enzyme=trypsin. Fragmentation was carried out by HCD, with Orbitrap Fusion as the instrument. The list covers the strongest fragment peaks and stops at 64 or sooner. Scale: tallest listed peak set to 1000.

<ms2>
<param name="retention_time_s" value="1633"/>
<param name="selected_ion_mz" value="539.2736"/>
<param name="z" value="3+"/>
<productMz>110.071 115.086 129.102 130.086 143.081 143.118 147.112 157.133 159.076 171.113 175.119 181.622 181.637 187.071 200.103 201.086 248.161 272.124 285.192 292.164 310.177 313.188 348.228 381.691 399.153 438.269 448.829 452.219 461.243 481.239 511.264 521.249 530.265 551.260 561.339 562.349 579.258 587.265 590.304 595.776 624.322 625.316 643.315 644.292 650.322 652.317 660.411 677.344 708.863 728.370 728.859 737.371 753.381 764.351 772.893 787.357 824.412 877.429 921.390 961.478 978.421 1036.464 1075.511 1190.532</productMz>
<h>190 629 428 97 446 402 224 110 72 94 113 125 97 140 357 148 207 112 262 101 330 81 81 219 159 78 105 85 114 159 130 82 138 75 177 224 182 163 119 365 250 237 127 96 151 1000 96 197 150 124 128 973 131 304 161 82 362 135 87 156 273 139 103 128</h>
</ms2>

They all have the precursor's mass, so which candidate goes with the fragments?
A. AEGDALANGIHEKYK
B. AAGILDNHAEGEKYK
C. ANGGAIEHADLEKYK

The answer is B.

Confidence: high, 99%
Peak assignments:
* 110.071 = imm. H
* 115.086 = a2
* 129.102 = y1-18
* 130.086 = y1-17
* 143.081 = b2
* 143.118 = internal-GI-28
* 147.112 = y1
* 159.076 = internal-EG-28
* 171.113 = internal-GI
* 187.071 = internal-EG
* 200.103 = b3
* 201.086 = internal-AE
* 285.192 = a4
* 292.164 = y2-18
* 310.177 = y2
* 313.188 = b4
* 438.269 = y3
* 481.239 = y8^2
* 587.265 = y10-17^2
* 595.776 = y10^2
* 643.315 = y11-18^2
* 652.317 = y11^2
* 708.863 = y12^2
* 728.370 = y13-18^2
* 728.859 = y13-17^2
* 737.371 = y13^2
* 753.381 = y6
* 772.893 = y14^2
* 824.412 = y7
* 961.478 = y8
* 1075.511 = y9
* 1190.532 = y10